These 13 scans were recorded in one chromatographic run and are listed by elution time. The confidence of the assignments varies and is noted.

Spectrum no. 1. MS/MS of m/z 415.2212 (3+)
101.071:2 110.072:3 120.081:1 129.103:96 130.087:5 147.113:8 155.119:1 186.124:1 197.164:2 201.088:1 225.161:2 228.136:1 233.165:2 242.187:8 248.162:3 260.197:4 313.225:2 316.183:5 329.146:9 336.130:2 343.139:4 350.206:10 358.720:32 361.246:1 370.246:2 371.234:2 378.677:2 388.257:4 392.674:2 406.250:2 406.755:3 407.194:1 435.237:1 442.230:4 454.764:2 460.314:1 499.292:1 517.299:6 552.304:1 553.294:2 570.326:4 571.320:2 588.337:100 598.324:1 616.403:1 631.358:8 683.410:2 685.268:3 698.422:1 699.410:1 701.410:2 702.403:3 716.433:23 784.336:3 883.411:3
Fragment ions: imm H = 110.07, y1-H2O = 129.10, y1-NH3 = 130.09, y1 = 147.11, y2 = 248.16, b3 = 336.13, b6++ = 343.14, y3 = 361.25, b7++ = 392.67, y8++ = 454.76, y4 = 460.31, b6 = 685.27, b7 = 784.34, b8 = 883.41
Proposed peptide: (pyro)-ESHPHDVVITK
Probability: 35%
Other contenders: other [65%]

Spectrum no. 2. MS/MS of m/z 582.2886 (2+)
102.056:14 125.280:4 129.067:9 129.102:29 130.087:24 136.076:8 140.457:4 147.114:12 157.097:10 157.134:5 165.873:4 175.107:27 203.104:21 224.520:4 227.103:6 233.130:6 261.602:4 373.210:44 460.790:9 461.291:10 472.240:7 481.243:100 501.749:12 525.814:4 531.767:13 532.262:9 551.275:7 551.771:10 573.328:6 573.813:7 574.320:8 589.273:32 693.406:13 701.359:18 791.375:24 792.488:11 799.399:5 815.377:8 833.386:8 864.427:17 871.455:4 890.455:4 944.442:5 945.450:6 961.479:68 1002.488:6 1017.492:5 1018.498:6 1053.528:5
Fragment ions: imm E = 102.06, y1-H2O = 129.10, y1-NH3 = 130.09, imm Y = 136.08, y1 = 147.11, a2 = 175.11, b2 = 203.10, int PE = 227.10, y3 = 373.21, y8-H2O++ = 472.24, y8++ = 481.24, y9++ = 531.77, int PYGRD = 589.27, y6 = 701.36, b7 = 791.38, y7 = 864.43, y8-NH3 = 944.44, y8-NH3 M+1 = 945.45, y8 = 961.48
Proposed peptide: TTPYGRDPEK
Probability: 99%
Other contenders: none found
Chemical formula: C50H78N14O18
Cleavages seen: 6 of 9
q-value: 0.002

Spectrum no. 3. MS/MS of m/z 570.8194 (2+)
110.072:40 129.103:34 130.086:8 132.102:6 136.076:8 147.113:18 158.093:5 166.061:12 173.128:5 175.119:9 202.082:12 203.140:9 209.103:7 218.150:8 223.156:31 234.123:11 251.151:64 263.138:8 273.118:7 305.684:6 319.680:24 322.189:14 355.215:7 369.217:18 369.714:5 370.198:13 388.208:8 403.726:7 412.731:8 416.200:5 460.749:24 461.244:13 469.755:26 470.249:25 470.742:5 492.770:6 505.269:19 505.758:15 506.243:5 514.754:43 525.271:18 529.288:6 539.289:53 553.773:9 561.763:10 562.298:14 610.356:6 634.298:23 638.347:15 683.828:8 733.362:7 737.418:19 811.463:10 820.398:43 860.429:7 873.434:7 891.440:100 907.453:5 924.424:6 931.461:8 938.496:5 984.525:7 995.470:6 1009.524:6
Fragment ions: imm H = 110.07, y1 = 132.10, y2 = 203.14, a2 = 223.16, b2 = 251.15, int SNA = 273.12, b5++ = 319.68, b6++ = 369.22, b3-H2O = 370.20, b3 = 388.21, b7-H2O++ = 403.73, b7++ = 412.73, b8-H2O++ = 460.75, b8-NH3++ = 461.24, b8++ = 469.76, b9++ = 505.27, b4 = 525.27, precursor-NH3++ = 562.30, a5 = 610.36, b5 = 638.35, b6 = 737.42, b8 = 938.50, b9 = 1009.52
Proposed peptide: HIHHLVSNAL
Probability: 99%
Other contenders: none found
Chemical formula: C51H81N17O13
Cleavages seen: 8 of 9
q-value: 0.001

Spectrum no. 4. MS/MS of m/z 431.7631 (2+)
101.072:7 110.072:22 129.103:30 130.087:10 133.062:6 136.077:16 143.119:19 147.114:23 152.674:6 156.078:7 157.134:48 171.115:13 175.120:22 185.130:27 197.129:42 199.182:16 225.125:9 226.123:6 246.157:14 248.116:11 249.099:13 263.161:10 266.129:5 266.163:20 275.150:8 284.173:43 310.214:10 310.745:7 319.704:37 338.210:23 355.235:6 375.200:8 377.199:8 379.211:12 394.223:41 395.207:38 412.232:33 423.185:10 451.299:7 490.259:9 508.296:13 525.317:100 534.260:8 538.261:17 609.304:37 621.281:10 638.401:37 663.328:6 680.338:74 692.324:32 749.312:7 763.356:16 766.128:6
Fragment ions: imm Q = 101.07, imm H = 110.07, y1-H2O = 129.10, y1-NH3 = 130.09, y1 = 147.11, a2 = 197.13, b2 = 225.13, y4++ = 263.16, int QH = 266.13, y2-H2O = 266.16, y2 = 284.17, a3 = 310.21, y5++ = 319.70, b3 = 338.21, int LLQ = 355.24, int LQH = 379.21, y3-H2O = 394.22, y3-NH3 = 395.21, y3 = 412.23, b4 = 451.30, y4-NH3 = 508.30, y4 = 525.32, y5 = 638.40
Proposed peptide: (pyro)-ELLLQHK
Probability: 75%
Other contenders: other [25%]

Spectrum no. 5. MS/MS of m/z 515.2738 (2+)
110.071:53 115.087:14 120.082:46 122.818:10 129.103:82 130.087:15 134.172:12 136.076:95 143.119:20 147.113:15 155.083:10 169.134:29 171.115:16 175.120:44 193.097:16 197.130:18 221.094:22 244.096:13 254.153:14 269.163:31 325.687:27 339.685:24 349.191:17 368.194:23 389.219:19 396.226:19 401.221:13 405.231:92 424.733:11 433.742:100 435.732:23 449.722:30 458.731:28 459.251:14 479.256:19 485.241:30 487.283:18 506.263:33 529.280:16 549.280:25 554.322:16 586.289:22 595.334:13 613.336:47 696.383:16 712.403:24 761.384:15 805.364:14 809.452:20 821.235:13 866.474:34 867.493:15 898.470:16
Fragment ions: imm H = 110.07, imm Y = 136.08, int GP = 155.08, int PV-CO = 169.13, a2 = 193.10, int PV = 197.13, b2 = 221.09, int GPV = 254.15, y2 = 269.16, y7-H2O++ = 396.23, y7++ = 405.23, y8-H2O++ = 424.73, y8++ = 433.74, b8++ = 449.72, y4 = 485.24, precursor-H2O++ = 506.26, y5-H2O = 595.33, y5 = 613.34, y6 = 712.40, b7 = 761.38, y7 = 809.45, y8 = 866.47
Proposed peptide: YGPVKTDHI
Probability: 99%
Other contenders: none found
Chemical formula: C47H72N12O14
Cleavages seen: 7 of 8
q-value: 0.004

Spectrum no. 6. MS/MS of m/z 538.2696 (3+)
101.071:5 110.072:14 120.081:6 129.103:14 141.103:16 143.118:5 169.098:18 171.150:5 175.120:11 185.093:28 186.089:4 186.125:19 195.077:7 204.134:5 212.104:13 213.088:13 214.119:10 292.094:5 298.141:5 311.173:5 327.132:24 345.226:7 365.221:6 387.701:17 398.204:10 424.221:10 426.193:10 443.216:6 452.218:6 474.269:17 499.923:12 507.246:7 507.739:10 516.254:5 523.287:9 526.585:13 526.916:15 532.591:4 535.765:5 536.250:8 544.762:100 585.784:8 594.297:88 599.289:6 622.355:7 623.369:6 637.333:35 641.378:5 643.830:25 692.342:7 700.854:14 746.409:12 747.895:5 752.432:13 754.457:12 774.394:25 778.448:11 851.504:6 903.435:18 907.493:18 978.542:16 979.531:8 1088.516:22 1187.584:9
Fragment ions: imm Q = 101.07, imm H = 110.07, y1 = 175.12, a2 = 185.09, int GQ = 186.09, int NV-CO = 186.13, b2-H2O = 195.08, int PN = 212.10, b2 = 213.09, int NV = 214.12, int PNV = 311.17, b3 = 327.13, y3 = 345.23, y6++ = 387.70, y7-H2O++ = 443.22, y7++ = 452.22, y4 = 474.27, y13+++ = 499.92, y8-H2O++ = 507.25, y8-NH3++ = 507.74, y8++ = 516.25, precursor-NH3+++ = 532.59, y9-NH3++ = 536.25, y9++ = 544.76, y10-NH3++ = 585.78, y10++ = 594.30, y5 = 637.33, y11++ = 643.83, b7-H2O = 692.34, y12++ = 700.85, y6 = 774.39, y7 = 903.44, y9 = 1088.52, y10 = 1187.58
Proposed peptide: DPNVVGQEHYEVAR
Probability: 90%
Other contenders: none found
Chemical formula: C69H105N21O24
Cleavages seen: 12 of 13
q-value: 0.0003

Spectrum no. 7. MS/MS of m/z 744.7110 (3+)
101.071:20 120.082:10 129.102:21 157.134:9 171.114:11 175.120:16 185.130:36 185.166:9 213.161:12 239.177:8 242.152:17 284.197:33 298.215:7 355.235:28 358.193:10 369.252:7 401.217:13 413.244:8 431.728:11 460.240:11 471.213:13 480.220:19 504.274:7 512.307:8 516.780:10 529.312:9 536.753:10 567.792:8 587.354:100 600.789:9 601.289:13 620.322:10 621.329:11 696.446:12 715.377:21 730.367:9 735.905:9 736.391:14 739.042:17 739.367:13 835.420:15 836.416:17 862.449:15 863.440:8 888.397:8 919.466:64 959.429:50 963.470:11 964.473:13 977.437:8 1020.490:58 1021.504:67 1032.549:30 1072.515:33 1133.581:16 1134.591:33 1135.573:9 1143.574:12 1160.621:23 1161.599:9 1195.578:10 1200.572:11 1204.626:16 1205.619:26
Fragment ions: imm Q = 101.07, imm F = 120.08, int AI-CO = 157.13, int LG = 171.11, y1 = 175.12, int AI = 185.13, int IQ = 242.15, int IQL = 355.24, y6++ = 358.19, y3 = 401.22, y7++ = 431.73, y8++ = 460.24, b9-H2O++ = 471.21, b9++ = 480.22, y9++ = 516.78, y4 = 529.31, b11++ = 600.79, b11++ M+1 = 601.29, y6 = 715.38, precursor-NH3+++ = 739.04, y7 = 862.45, b8 = 888.40, y8 = 919.47, b9 = 959.43, b19-H2O++ = 1020.49, y9 = 1032.55, b10 = 1072.52, y10 = 1160.62, b11 = 1200.57
Proposed peptide: T(-h2o)PERDGYSAIQLGFGEKPER
Probability: 25%
Other contenders: TPERD(-h2o)GYSAIQLGFGEKPER [25%]; TPERDGYS(-h2o)AIQLGFGEKPER [25%]; TPE(-h2o)RDGYSAIQLGFGEKPER [15%]; other [10%]

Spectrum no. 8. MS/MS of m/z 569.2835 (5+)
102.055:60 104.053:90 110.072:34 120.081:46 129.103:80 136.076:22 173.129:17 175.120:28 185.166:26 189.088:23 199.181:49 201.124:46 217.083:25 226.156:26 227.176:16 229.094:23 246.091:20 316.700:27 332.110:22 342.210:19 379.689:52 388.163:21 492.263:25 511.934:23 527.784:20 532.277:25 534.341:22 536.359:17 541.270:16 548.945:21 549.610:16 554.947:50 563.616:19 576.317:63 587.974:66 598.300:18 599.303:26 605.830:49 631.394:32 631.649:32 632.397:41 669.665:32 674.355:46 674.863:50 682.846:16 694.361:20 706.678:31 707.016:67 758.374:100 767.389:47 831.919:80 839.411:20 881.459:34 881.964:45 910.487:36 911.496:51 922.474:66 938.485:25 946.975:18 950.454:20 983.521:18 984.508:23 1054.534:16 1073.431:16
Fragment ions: none
Proposed peptide: unidentified

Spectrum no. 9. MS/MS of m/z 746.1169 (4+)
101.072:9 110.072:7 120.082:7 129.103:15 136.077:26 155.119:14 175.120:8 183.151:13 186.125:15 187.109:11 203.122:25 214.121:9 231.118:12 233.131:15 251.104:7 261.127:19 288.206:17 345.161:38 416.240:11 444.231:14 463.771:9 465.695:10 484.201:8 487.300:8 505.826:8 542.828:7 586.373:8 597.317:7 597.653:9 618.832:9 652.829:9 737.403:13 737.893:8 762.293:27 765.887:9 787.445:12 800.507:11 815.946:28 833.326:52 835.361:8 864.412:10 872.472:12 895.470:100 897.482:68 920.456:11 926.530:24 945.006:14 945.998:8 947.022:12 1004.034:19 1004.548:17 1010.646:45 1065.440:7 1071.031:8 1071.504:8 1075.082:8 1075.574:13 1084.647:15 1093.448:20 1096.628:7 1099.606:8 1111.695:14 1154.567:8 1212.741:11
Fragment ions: imm Q = 101.07, imm H = 110.07, y1-H2O = 129.10, imm Y = 136.08, y8++ = 463.77, b9++ = 465.70, b5 = 484.20, y16+++ = 597.32, y16+++ M+1 = 597.65, b7 = 762.29, b8 = 833.33, y16++ = 895.47, y8 = 926.53, y17++ = 945.01, b10 = 1093.45
Proposed peptide: HSMAGYDAPYVPGWDTHGLPIEQQAIK
Probability: 90%
Other contenders: none found
Chemical formula: C135H197N35O40S
Cleavages seen: 7 of 26
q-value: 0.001

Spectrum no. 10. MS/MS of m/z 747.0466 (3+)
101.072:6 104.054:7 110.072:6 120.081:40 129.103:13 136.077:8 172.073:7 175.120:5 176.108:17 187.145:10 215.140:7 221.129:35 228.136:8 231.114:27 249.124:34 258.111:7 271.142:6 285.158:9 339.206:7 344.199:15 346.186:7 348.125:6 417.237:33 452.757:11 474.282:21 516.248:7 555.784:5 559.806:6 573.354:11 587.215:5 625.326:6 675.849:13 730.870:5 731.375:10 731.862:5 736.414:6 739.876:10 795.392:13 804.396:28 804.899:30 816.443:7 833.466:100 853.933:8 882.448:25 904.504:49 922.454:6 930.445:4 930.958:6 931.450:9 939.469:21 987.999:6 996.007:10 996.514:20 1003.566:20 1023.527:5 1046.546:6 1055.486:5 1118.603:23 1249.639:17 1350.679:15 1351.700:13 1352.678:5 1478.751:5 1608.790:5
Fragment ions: none
Proposed peptide: no confident match

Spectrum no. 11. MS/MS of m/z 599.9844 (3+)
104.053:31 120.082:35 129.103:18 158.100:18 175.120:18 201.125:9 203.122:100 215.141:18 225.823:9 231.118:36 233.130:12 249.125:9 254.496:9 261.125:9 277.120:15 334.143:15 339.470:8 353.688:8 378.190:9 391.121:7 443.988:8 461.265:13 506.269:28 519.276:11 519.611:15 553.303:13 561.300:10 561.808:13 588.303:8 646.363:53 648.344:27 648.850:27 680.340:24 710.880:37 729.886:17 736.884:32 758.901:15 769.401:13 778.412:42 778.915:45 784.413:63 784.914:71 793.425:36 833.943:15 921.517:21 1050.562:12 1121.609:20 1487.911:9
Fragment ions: imm M = 104.05, imm F = 120.08, y1 = 175.12, a2 = 203.12, b2 = 231.12, b3 = 378.19, y5 = 680.34, y12++ = 710.88, b13-H2O++ = 729.89, y13++ = 784.41, y13++ M+1 = 784.91, y6 = 793.43, y14++ = 833.94
Proposed peptide: MVFSGLAE(me)RLQETFR
Probability: 20%
Other contenders: MVFSGLAER(me)LQETFR [15%]; other [65%]

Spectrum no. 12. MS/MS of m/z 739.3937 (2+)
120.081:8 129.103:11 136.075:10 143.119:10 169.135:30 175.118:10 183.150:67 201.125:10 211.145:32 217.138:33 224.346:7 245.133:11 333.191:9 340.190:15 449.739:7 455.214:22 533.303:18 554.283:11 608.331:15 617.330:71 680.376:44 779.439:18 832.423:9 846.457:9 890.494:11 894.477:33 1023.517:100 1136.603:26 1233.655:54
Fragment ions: imm F = 120.08, y1 = 175.12, int PI-CO = 183.15, int SI = 201.13, int PI = 211.15, a2 = 217.14, b2 = 245.13, y3 = 333.19, int PIE = 340.19, int PIED = 455.21, y5 = 533.30, int PIEDV = 554.28, y11-H2O++ = 608.33, y11++ = 617.33, y6 = 680.38, y7 = 779.44, y8 = 894.48, y9 = 1023.52, y10 = 1136.60, y11 = 1233.66
Proposed peptide: LMPIEDVFSITGR
Probability: 99%
Other contenders: none found
Chemical formula: C66H108N16O20S
Cleavages seen: 9 of 12
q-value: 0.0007

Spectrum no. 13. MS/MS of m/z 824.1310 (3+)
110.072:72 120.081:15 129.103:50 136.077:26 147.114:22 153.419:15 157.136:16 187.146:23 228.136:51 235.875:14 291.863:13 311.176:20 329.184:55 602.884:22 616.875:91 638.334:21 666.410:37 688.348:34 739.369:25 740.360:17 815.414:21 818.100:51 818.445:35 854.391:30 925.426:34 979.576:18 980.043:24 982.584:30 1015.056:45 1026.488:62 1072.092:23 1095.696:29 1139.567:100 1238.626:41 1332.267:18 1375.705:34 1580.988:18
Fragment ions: imm H = 110.07, imm F = 120.08, y1-H2O = 129.10, y1 = 147.11, b2 = 228.14, b3-H2O = 311.18, b3 = 329.18, b11++ = 616.88, b12++ = 666.41, y13++ = 688.35, y7 = 739.37, precursor-NH3+++ = 818.45, y8 = 854.39, y9 = 925.43, b9 = 982.58, y19++ = 1015.06, y10 = 1026.49, b10 = 1095.70, y11 = 1139.57, y12 = 1238.63, y13 = 1375.71
Proposed peptide: LNTLAE(me)K(me)LAIHVLTADTFGTGEK
Probability: 85%
Other contenders: other [15%]
Chemical formula: C111H184N28O35
Cleavages seen: 12 of 22

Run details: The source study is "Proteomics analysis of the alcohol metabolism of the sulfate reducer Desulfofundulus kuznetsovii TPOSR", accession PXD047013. The sample is from Desulfofundulus sp. TPOSR. Sample conditions: strain: TPOSR (DSM 110707); genome: GCF_011393055.1; material: cells; treatment: lactate (20 mM) as electron donor; time: mid-exponential phase. Digestion of the proteins employed trypsin. Run on Orbitrap Exploris 480, fragmented with HCD.